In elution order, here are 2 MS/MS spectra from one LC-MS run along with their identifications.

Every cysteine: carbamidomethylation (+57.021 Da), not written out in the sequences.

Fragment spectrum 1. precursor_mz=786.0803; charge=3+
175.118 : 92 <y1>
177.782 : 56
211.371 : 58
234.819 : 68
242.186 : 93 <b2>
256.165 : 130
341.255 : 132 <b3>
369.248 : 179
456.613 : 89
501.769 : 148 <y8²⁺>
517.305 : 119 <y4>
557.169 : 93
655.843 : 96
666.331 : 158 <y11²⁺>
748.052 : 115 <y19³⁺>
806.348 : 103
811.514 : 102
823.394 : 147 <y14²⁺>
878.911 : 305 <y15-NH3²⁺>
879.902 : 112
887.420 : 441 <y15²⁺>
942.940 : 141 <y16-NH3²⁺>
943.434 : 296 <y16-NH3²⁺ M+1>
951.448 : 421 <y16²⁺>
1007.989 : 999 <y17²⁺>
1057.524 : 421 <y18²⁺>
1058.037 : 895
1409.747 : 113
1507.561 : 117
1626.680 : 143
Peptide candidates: {"IKVLQQQADEAEERAETLQR isolated at M+1": "90%"}
Modifications: none
Elemental formula: C98H167N31O36
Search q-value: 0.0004
Stretches of unproven order: Q7-D9, E10-E12, E13-E16, T17-Q19

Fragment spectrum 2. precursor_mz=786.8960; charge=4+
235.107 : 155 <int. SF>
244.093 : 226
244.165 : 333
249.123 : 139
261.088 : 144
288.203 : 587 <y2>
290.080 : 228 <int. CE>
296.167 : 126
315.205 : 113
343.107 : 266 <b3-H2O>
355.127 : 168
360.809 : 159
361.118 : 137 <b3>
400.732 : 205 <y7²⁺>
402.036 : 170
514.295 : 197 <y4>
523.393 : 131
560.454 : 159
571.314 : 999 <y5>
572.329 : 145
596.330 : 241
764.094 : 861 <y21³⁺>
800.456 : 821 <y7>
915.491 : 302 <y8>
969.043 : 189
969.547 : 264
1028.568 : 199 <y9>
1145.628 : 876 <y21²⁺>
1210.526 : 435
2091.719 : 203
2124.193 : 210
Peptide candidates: {"EACESFEPGSIHYRPVAIALDTKGPEIR isolated at M+2": "90%"}
Modifications: only the fixed ones
Elemental formula: C138H216N38O44S
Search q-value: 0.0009
Stretches of unproven order: E1-C3, E4-E7, P8-A19, T22-K23, P25-E26, I27-R28

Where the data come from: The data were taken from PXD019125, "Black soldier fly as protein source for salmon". Taxonomy: Salmo salar. Skin mucus soluble protein (20 µg in PBS, pH 8 with ammonium bicarbonate) digested with trypsin overnight; nanoLC (Ultimate 3000) coupled to Q Exactive LC-MS/MS; MaxQuant label-free (MaxLFQ) quantification against salmon proteome. Experimental condition: material: skin mucus; time: 7 weeks of feeding. The peptides come from proteins digested with trypsin. The instrument was Q Exactive, and the fragmentation method was HCD.